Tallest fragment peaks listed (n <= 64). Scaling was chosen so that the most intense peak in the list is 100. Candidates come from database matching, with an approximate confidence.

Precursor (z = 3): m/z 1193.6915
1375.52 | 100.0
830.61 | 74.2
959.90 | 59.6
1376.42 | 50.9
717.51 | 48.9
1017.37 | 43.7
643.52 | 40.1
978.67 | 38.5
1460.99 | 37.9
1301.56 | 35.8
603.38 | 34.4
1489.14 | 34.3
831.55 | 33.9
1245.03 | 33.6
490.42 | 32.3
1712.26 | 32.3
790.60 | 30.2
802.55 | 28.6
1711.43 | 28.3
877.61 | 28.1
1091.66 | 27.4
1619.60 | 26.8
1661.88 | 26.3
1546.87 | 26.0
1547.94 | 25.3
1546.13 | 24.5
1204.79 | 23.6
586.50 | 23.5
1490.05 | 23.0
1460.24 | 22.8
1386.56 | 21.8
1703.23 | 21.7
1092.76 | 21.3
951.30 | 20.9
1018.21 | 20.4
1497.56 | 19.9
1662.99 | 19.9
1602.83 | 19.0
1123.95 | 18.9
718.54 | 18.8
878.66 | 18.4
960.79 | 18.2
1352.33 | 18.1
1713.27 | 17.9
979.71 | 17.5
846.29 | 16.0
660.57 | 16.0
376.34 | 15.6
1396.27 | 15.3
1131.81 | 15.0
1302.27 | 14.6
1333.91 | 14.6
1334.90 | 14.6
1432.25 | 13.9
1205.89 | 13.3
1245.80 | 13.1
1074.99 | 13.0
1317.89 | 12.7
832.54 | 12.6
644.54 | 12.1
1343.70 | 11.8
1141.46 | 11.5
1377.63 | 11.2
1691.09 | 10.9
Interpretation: [TMT6plex]-LFIGGLPNYLNDDQVK[TMT6plex]ELLTSFGPLK[TMT6plex] - 99%
Chemical formula: C159[13C]12H271N34[15N]3O45
Matched intensity: 69%
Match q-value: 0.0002
Peak assignments: [(376.34, "y1"), (490.42, "b2"), (586.50, "y3"), (603.38, "b3"), (643.52, "y4"), (644.54, "y4 M+1"), (660.57, "b4"), (717.51, "b5"), (718.54, "b5 M+1"), (790.60, "y5"), (830.61, "b6"), (846.29, "y11^2"), (877.61, "y6"), (878.66, "y6 M+1"), (959.90, "y13^2"), (978.67, "y7"), (979.71, "y7 M+1"), (1017.37, "y14^2"), (1074.99, "y15^2"), (1091.66, "y8"), (1092.76, "y8 M+1"), (1123.95, "b16^2"), (1131.81, "y16^2"), (1204.79, "y9 or b9"), (1245.03, "b18^2"), (1301.56, "b19^2"), (1317.89, "b10"), (1333.91, "y10"), (1334.90, "y10 M+1"), (1375.52, "y20^2"), (1386.56, "b21-18^2"), (1432.25, "y21^2"), (1489.14, "y23^2"), (1497.56, "b23^2"), (1546.13, "b24^2"), (1546.87, "b12"), (1547.94, "b12 M+1"), (1602.83, "b25^2"), (1661.88, "b13"), (1662.99, "b13 M+1"), (1691.09, "y11")]

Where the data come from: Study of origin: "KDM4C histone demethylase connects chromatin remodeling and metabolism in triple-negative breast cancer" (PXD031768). Source organism: Homo sapiens. Sample details: extract: KDM4C chromatin immunoprecipitation (RIME). Enzyme used for proteolysis: trypsin. Tandem mass spectra were obtained on LTQ Orbitrap Velos by means of CID fragmentation. Fragments were measured at unit resolution, so match them within 0.5 m/z.